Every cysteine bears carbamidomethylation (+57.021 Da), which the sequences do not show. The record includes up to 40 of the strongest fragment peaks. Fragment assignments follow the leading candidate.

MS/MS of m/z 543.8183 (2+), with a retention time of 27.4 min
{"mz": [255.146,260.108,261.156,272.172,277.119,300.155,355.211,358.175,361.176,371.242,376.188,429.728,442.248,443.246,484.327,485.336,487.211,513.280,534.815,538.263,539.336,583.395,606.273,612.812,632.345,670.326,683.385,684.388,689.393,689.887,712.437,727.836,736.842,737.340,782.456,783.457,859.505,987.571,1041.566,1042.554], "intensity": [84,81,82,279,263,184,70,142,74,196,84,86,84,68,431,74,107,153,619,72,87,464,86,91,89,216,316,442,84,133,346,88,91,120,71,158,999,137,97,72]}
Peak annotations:
y2-NH3	255.146
y2	272.172
int FE	277.119
b3-NH3	358.175
y3	371.242
int VFE	376.188
y4	484.327
precursor-H2O++	534.815
y5	583.395
y6	712.437
y7	859.505
Likeliest peptide: QVFEVIVPR
Certainty: almost certain
Molecular formula: C51H83N13O13
Calculated mass: 1085.6233 Da
Precursor error: -1.2 ppm
Explained intensity: 53%
Bond coverage: 6 of 8
Protein: Chromosome partitioning protein ParA (parA, Q1CVJ3)
Observed mass: 1085.622 Da
Order not fixed by the main ion series: Q1-V2, P8-R9

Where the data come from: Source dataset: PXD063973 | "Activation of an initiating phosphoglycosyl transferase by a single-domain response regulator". The sample was sourced from Myxococcus xanthus DK 1622. Experimental condition: strain: DK1622 background; material: cells. The enzyme used for digestion was trypsin. Acquisition: HCD on Orbitrap Exploris 480.